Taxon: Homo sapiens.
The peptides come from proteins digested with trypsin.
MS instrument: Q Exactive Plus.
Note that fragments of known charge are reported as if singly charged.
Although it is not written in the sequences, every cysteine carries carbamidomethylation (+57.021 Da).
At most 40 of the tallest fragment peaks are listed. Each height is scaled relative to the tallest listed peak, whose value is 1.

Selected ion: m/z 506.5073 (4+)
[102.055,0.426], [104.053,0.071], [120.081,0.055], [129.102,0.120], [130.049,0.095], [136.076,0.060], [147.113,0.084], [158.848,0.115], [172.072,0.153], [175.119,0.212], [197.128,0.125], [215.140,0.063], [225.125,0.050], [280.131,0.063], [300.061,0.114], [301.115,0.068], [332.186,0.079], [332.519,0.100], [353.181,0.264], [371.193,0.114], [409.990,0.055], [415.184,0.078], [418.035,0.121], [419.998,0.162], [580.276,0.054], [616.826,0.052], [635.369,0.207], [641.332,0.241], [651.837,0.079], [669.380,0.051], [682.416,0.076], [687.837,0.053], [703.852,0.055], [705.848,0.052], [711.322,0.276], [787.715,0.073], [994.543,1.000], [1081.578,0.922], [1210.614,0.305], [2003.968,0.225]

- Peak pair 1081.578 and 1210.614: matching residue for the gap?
  The peaks are 129.036 apart, matching glutamate (E) with residue mass 129.043.

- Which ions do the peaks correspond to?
  994.543 (y8), 1081.578 (y9), 102.055 (a1), 1210.614 (y10), 353.181 (b3-18), 641.332 (y11^2), 175.119 (y1), 371.193 (b3), 332.186 (y8^3), 215.140 (a2), 705.848 (y12^2), 669.380 (y5), 225.125 (b2-18)

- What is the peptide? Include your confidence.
  ELQLEEAESPDITHQKR
Reliability: very high, 99%
Close rivals: none

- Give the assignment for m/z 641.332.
  m/z 641.332 corresponds to y11^2, i.e. the last 11 residues (AESPDITHQKR), charge 2+.